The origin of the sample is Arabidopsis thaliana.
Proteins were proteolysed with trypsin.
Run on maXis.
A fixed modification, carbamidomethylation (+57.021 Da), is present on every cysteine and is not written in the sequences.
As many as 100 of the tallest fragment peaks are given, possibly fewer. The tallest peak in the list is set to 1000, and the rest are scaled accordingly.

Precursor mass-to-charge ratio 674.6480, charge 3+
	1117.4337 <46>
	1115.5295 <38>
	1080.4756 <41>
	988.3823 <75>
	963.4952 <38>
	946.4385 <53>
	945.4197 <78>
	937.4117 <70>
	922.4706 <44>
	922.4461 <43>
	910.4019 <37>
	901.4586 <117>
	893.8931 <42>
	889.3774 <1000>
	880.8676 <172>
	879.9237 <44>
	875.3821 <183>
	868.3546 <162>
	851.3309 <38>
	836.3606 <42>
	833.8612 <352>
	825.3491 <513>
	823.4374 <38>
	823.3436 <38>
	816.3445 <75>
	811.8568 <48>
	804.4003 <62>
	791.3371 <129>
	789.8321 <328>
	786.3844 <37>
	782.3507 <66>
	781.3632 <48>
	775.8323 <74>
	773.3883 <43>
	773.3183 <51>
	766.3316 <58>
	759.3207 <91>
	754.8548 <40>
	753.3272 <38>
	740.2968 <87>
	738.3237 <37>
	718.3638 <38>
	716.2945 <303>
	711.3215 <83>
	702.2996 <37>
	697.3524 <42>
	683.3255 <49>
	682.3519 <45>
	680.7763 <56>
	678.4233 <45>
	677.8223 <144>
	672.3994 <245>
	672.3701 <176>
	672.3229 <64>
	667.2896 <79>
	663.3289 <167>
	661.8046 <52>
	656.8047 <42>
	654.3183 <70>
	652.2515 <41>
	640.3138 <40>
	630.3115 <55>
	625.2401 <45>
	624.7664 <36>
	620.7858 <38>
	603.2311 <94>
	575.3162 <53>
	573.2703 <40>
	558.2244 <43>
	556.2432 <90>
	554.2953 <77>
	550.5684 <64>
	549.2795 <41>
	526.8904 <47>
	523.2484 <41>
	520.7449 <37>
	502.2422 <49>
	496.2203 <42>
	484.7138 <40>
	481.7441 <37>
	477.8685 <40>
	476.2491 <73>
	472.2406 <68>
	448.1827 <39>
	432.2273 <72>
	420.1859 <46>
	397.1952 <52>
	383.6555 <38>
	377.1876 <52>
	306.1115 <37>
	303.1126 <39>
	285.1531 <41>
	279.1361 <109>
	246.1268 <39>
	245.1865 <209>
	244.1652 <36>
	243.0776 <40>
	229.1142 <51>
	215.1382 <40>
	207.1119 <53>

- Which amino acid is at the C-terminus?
  Leucine or isoleucine [L/I].

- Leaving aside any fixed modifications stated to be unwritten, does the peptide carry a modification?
  No, none.

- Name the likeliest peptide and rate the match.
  {"NMGYHHQPEHEAFAQLL": "very strong, 99%"}

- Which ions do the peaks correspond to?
  889.3774 (b15^2) | 825.3491 (b14^2) | 789.8321 (b13^2) | 716.2945 (b12^2) | 245.1865 (y2) | 880.8676 (b15-17^2) | 868.3546 (b7) | 603.2311 (b5) | 740.2968 (b6) | 816.3445 (b14-18^2) | 937.4117 (b16-17^2) | 680.7763 (b11^2) | 879.9237 (y15-18^2) | 303.1126 (b3) | 851.3309 (b7-17)